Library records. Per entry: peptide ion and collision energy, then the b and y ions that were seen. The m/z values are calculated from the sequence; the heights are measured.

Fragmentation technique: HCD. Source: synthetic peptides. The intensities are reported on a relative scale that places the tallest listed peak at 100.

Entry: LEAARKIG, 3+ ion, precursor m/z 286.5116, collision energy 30
189.123 28 y2
272.682 15 y5++
308.200 71 y6++
317.218 8 y3
335.206 13 b6++
372.722 10 y7++
473.319 18 y4
544.357 100 y5
615.394 51 y6

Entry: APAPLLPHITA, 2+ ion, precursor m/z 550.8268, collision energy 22
169.097 37 b2
191.103 13 y2
240.134 64 b3
304.187 5 y3
337.187 3 b4
399.237 19 b8++
431.263 56 y8++
441.246 2 y4
450.271 6 b5
455.779 47 b9++
466.782 44 y9++
506.303 43 b10++
515.308 44 y10++
538.298 41 y5
563.355 24 b6
651.382 10 y6
660.408 1 b7
764.466 7 y7
797.467 14 b8
861.519 100 y8
910.551 11 b9
932.556 38 y9
1029.609 2 y10

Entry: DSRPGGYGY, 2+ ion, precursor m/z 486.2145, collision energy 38
182.081 100 y1
203.066 2 b2
239.103 43 y2
285.635 1 b6++
359.167 28 b3
395.678 1 b8++
513.242 2 b5
570.263 24 b6
613.262 2 y6
733.326 9 b7
769.363 3 y7
790.348 15 b8